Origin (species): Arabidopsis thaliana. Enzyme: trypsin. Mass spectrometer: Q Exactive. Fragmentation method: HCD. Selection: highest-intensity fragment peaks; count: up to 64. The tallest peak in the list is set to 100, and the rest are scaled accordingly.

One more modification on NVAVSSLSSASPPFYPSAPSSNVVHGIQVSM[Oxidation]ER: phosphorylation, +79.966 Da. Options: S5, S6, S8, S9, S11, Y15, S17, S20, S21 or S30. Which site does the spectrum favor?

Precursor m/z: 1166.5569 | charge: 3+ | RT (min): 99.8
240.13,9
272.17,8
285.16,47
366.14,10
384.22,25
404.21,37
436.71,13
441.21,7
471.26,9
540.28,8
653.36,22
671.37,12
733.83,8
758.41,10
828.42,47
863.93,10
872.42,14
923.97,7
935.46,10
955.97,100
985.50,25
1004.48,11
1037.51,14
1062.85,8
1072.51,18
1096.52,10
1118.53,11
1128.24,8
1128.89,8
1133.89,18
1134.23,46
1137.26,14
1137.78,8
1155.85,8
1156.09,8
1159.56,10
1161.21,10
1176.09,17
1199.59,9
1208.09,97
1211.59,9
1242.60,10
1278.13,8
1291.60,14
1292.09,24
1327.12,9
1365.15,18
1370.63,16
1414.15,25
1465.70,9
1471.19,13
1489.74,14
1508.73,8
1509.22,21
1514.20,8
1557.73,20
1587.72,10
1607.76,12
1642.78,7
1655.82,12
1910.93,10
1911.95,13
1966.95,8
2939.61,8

y23++ at 1291.60 and y24++ at 1327.12 will fit S11 but will not fit S9. Take b8 at 758.41, y23++ at 1291.60 and y25++ at 1370.63: this evidence fits S11 and not S8. It is S11, and not Y15, that fits y19++ at 1037.51, y21++ at 1159.56 and y22++ at 1208.09. Assigned site S11: NVAVSSLSSAS[Phospho]PPFYPSAPSSNVVHGIQVSM[Oxidation]ER.

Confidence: confident
Peak labels:
ion	m/z
b3	285.16
b4	384.22
b5	471.26
b6-H2O	540.28
b7-H2O	653.36
b7	671.37
b8	758.41
y15++	828.42
y16++	863.93
y18-CH4SO++	923.97
y8	935.46
y18++	955.97
b11-H3PO4	985.50
y19++	1037.51
y9	1072.51
p-H3PO4+++	1133.89
p-H3PO4+++ isotope	1134.23
y21++	1159.56
y22-NH3++	1199.59
y22++	1208.09
y23-H3PO4++	1242.60
y24-H3PO4++	1278.13
y23++	1291.60
y23++ isotope	1292.09
y24++	1327.12
y26-H3PO4++	1365.15
y25++	1370.63
y26++	1414.15
b15-H3PO4	1489.74
y29-H3PO4++	1508.73
y29-H3PO4++ isotope	1509.22
y28++	1514.20
y29++	1557.73
b15	1587.72
y31++	1642.78
y15	1655.82
y18	1910.93